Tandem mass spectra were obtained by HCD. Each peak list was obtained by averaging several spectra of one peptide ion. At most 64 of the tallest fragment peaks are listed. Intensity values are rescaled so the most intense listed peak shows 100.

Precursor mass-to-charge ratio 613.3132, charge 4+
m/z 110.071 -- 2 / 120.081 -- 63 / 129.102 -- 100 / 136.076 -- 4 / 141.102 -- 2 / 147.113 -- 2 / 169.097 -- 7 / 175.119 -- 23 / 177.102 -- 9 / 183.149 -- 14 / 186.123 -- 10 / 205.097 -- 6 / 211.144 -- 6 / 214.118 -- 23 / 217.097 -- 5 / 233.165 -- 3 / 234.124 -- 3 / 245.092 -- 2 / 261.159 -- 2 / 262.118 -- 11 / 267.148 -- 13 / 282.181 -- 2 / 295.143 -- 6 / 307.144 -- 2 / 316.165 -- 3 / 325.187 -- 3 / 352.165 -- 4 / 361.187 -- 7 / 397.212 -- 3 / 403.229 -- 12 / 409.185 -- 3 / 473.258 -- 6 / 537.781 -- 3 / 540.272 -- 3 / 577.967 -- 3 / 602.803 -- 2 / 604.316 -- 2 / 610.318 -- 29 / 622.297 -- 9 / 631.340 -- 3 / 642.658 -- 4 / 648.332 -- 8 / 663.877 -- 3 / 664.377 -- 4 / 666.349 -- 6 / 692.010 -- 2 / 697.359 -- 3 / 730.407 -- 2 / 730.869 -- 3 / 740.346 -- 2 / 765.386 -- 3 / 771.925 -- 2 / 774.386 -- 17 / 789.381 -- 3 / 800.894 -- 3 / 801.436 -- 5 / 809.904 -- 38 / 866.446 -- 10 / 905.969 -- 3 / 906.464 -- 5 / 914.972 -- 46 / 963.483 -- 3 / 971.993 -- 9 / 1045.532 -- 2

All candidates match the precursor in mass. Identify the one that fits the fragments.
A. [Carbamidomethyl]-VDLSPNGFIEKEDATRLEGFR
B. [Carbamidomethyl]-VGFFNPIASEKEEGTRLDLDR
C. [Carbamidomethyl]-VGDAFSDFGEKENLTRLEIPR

Option B: [Carbamidomethyl]-VGFFNPIASEKEEGTRLDLDR. b and y ions matched to peaks: 5 for A, 22 for B and 3 for C.

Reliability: near certain, 99%
Annotated peaks: [(120.081, "F immonium"), (129.102, "a(1)"), (175.119, "y(1)"), (177.102, "internal GF-CO"), (183.149, "internal PI-CO"), (186.123, "a(2)"), (205.097, "internal GF"), (211.144, "internal PI"), (214.118, "b(2)"), (234.124, "internal FN-CO"), (262.118, "internal FN"), (267.148, "internal FF-CO"), (282.181, "internal PIA"), (295.143, "internal FF"), (325.187, "internal NPI"), (352.165, "internal GFF"), (361.187, "b(3)"), (403.229, "y(3)"), (409.185, "internal FFN"), (473.258, "y(8) 2+"), (537.781, "y(9) 2+"), (540.272, "y(14) 3+"), (577.967, "y(15) 3+"), (610.318, "y(16) 3+"), (622.297, "b(5)"), (631.340, "y(5)"), (648.332, "y(17) 3+"), (666.349, "y(11) 2+"), (697.359, "y(18) 3+"), (730.869, "y(12) 2+"), (765.386, "y(20) 3+"), (774.386, "y(13) 2+"), (800.894, "y(14)-H2O 2+"), (809.904, "y(14) 2+"), (866.446, "y(15) 2+"), (905.969, "y(16)-H2O 2+"), (906.464, "y(16)-NH3 2+"), (914.972, "y(16) 2+"), (963.483, "y(17)-NH3 2+"), (971.993, "y(17) 2+"), (1045.532, "y(18) 2+")]